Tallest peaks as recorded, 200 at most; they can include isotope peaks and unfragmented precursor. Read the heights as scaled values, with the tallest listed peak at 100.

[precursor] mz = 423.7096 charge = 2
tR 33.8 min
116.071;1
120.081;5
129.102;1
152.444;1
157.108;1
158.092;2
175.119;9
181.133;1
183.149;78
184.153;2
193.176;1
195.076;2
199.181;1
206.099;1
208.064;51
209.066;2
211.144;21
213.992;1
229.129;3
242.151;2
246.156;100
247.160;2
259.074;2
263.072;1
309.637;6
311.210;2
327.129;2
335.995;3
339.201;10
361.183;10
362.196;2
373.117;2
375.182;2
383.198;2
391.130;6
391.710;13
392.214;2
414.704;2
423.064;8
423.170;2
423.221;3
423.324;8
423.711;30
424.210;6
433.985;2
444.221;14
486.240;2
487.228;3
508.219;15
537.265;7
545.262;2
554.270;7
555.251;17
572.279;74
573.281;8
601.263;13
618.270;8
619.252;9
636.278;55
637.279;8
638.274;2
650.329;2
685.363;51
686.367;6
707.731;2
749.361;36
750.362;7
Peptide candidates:
* PLQM[Oxidation]DAR: confident, 99%
Modifications: oxidation on M4
Molecular formula: C34H59N11O12S
Calculated monoisotopic mass: 845.4065 Da
Intensity explained: 82%
Cleavages seen: 6 of 6
Source protein: AT-rich interactive domain-containing protein 3B (ARID3B, Q8IVW6)
Precursor neutral mass: 845.405 Da
Residues whose order the peaks leave open: none
Annotation: y1 175.12, y2 246.16, y3 361.18, y4 508.22, y5 636.28, y6 749.36, y6^2 375.18, b2 211.14, b3 339.20, b4 486.24, b5 601.26, y1-H2O 157.11, y1-NH3 158.09, y2-NH3 229.13, y4-CH4SO 444.22, y5-CH4SO 572.28, y5-H2O 618.27, y5-NH3 619.25, y5-H2O^2 309.64, y6-CH4SO 685.36, b5-CH4SO 537.27, a2 183.15, a3 311.21, p-CH4SO^2 391.71, p-H2O^2 414.70, p^2 423.71, internal LQ 242.15, internal M[Oxidation]D 263.07, internal QM[Oxidation]D 391.13, a2 M+1 184.15, y2 M+1 247.16, p-CH4SO^2 M+1 392.21, p^2 M+1 424.21, y5-CH4SO M+1 573.28, y5 M+1 637.28, y6-CH4SO M+1 686.37, y6 M+1 750.36

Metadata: The biological material was derived from Homo sapiens. Fragmentation method: HCD.